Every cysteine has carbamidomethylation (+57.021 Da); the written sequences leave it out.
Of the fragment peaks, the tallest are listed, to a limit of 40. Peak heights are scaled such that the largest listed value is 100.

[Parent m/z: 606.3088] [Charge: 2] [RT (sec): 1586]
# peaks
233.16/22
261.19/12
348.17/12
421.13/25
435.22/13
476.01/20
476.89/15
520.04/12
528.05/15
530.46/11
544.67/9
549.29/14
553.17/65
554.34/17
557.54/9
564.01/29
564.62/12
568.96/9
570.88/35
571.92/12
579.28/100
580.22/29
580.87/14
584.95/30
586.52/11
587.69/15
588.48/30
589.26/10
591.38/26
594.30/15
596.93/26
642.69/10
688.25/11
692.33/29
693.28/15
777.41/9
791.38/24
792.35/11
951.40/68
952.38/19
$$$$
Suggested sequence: FICVTGVSGSGK
Assignment confidence: 0.99
Modified residues: only the fixed ones
Intensity explained: 33%
Backbone bonds with an ion: 6 of 11
Observed mass: 1210.603 Da
Labelled peaks: 348.17 y4 | 435.22 y5 | 591.38 y7 | 692.33 y8 | 791.38 y9 | 951.40 y10 | 261.19 b2 | 421.13 b3 | 777.41 b7 | 233.16 a2 | 693.28 y8 13C | 792.35 y9 13C | 952.38 y10 13C

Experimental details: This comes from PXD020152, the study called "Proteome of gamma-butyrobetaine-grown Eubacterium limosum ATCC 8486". The sample under study is from Eubacterium limosum. Cells lysed (RIPA, urea/thiourea), TCA precipitated, reduced, alkylated, trypsin digested; online 2D LC (high-pH C18 in 8 fractions, then low-pH C18) on Orbitrap Fusion, data-dependent MS/MS. The sample: strain: ATCC 8486; genome: CP019962.1; material: cells; treatment: gamma-butyrobetaine as growth substrate; dose: 50 mM; medium: defined anaerobic low salt medium. Proteins were subjected to digestion with trypsin. What were the spectra measured on? Orbitrap Fusion. Fragment m/z values are accurate only to about 0.5.